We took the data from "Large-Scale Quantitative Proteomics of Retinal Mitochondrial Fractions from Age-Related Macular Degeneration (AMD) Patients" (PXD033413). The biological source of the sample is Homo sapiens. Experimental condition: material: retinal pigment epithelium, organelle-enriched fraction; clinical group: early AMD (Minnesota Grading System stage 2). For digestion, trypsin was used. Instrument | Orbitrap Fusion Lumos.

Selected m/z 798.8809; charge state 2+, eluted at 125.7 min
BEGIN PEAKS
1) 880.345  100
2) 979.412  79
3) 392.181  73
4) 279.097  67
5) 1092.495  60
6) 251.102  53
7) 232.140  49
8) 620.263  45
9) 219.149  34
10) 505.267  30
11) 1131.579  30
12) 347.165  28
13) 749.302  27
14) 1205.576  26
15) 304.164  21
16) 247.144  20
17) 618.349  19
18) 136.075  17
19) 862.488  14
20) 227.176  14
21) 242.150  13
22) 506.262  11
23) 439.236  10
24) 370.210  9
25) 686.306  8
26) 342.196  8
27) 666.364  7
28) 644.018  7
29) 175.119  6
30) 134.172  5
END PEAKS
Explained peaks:
136.075  immonium Y
175.119  y1
227.176  internal LL
232.140  y2
251.102  a2
279.097  b2
347.165  y3
392.181  b3
505.267  b4
618.349  b5
620.263  y6
749.302  y7
880.345  y8
979.412  y9
1092.495  y10
1205.576  y11
Putative IDs: {"DYLLLVMEGTDDGR": "99%"}
Mods: none; Chemical formula: C68H109N17O25S; Calculated mass: 1595.7501 Da; Precursor mass error: -1.8 ppm; Matched intensity: 78%; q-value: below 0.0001; From protein: Adipocyte plasma membrane-associated protein (APMAP, Q9HDC9); Protein positions: 225-238; Protein's organism: Homo sapiens; Order taken from the database: D1-Y2, G9-D11